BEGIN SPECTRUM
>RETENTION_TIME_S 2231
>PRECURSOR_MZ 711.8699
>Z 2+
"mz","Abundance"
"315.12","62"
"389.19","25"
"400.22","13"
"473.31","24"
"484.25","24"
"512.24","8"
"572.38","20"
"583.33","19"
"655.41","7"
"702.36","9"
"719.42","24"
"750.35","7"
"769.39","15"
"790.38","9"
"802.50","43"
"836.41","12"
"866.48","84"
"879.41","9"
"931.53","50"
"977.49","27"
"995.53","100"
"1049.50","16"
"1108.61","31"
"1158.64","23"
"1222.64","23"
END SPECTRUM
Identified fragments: y_4 (473.31); y_5 +V (572.38); y_6 +M[Oxidation] (719.42); y_7 +F (866.48); y_8 +E (995.53); y_9 +L (1108.61); y_10 +N (1222.64); b_3 +AEN (315.12); y_6-CH4SO (655.41); y_8-CH4SO (931.53); y_8-H2O (977.49)
Assignment: AENLEFM[Oxidation]VNLVK
Match confidence: 0.99
Alternatives: none
PTMs: oxidation on M7; Formula: C63H103N15O20S; Monoisotopic mass: 1421.7225 Da; Precursor error: +2.0 ppm; Share of listed intensity explained: 66%; Observed mass: 1421.725 Da; Order taken from the database: A1-E2, N9-K12

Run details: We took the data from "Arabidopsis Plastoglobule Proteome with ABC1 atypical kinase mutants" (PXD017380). Organism(s): Arabidopsis thaliana. Sample details: strain: Col-0; time: 2.5 weeks growth; medium: soil, 16 hour photoperiod. Peptides were generated by digestion with trypsin. Instrument: Q Exactive.